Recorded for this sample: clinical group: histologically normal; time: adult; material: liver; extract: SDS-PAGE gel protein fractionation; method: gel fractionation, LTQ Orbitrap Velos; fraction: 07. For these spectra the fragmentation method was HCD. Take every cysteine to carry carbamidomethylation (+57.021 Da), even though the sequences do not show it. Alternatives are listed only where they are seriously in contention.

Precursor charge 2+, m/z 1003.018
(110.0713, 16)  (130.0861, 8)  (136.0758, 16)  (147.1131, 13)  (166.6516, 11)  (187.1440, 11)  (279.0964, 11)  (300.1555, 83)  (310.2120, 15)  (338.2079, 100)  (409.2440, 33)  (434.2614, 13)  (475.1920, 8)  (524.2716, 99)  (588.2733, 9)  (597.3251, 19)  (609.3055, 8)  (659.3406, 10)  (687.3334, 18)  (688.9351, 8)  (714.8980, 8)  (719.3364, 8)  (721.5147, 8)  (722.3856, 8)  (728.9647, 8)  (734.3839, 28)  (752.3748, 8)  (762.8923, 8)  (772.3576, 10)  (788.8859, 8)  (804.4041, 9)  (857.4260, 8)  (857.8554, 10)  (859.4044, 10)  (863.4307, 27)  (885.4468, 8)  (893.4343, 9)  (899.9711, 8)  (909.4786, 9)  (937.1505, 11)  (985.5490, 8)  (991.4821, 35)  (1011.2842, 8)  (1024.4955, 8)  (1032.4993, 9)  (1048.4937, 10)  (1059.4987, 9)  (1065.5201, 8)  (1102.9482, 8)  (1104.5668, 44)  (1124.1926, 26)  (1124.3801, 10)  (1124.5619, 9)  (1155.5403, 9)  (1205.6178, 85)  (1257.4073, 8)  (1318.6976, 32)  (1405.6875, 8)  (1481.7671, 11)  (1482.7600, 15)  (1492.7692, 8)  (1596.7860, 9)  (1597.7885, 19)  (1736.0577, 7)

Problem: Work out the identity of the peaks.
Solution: y1+ at 147.11, y4+ at 434.26, y5+ at 597.33, y6+ at 734.38, y7+ at 863.43, y8+ at 991.48, y9+ at 1104.57, y10+ at 1205.62, y11+ at 1318.70, y12+ at 1481.77, y13+ at 1596.79, b3+ at 338.21, b4+ at 409.24, b5+ at 524.27, b6+ at 687.33, y1-NH3+ at 130.09, a3+ at 310.21, a6+ at 659.34, int(DY) at 279.10, int(LAD) at 300.16, int(HYSS) at 475.19, imm(H) at 110.07, imm(Y) at 136.08, y12+ isotope at 1482.76

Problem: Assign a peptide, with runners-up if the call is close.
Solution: (pyro)-QILADYLTLQEHYSSLK (prob. 99%)

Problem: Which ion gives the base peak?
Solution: That's b3+ at m/z 338.2079, in other words the first 3 residues (QIL), charge 1+.